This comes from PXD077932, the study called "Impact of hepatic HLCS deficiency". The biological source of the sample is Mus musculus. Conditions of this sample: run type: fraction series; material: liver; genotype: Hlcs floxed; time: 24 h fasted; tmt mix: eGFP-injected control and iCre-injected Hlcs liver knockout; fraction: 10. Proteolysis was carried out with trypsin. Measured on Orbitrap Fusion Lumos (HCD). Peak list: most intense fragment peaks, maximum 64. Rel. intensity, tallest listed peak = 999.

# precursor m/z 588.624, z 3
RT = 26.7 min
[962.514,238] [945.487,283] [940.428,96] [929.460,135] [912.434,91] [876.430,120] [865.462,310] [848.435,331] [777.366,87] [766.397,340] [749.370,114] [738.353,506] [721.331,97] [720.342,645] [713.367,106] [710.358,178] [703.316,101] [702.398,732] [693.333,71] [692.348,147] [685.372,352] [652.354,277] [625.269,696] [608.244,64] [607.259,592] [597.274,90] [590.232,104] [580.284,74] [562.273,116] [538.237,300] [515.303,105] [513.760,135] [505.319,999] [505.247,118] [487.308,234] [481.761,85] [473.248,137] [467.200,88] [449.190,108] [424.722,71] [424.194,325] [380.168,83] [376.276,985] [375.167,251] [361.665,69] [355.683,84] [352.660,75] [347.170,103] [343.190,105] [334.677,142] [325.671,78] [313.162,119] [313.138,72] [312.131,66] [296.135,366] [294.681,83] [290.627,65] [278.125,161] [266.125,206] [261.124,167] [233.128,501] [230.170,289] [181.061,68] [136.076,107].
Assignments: 376.276 is y1 +K(tmt) | 505.319 is y2 +E | 652.354 is y3 +M(ox) | 766.397 is y4 +N | 929.460 is y5 +Y | 513.760 is y6 2+ +P | 296.135 is b3 +SAH | 424.194 is b4 +Q | 538.237 is b5 +N | 625.269 is b6 +S | 313.138 is b6 2+ | 738.353 is b7 +L | 487.308 is y2-H2O | 702.398 is y4-CH4SO | 749.370 is y4-NH3 | 865.462 is y5-CH4SO | 912.434 is y5-NH3 | 962.514 is y6-CH4SO | 481.761 is y6-CH4SO 2+ | 505.247 is y6-NH3 2+ | 278.125 is b3-H2O | 607.259 is b6-H2O | 608.244 is b6-NH3 | 720.342 is b7-H2O | 721.331 is b7-NH3 | 597.274 is a6 | 710.358 is a7 | 233.128 is internal-PY-CO | 261.124 is internal-PY | 266.125 is internal-HQ | 375.167 is internal-PYN | 380.168 is internal-HQN | 467.200 is internal-HQNS | 136.076 is Y immonium | 230.170 is tag ion
Best candidate: SAHQNSLPYNM(ox)EK(tmt)
Match probability: 0.99
Modifications: oxidation on M11 and a TMT 6/10/11-plex tag on K13 | Chemical formula: C72[13C]4H119N20[15N]O25S | Source protein: Transport and Golgi organization protein 1 homolog (Mia3, Q8BI84) | Location: 942-954 | Organism: Mus musculus | Neutral mass: 1762.850 Da | Residues whose order the peaks leave open: S1-H3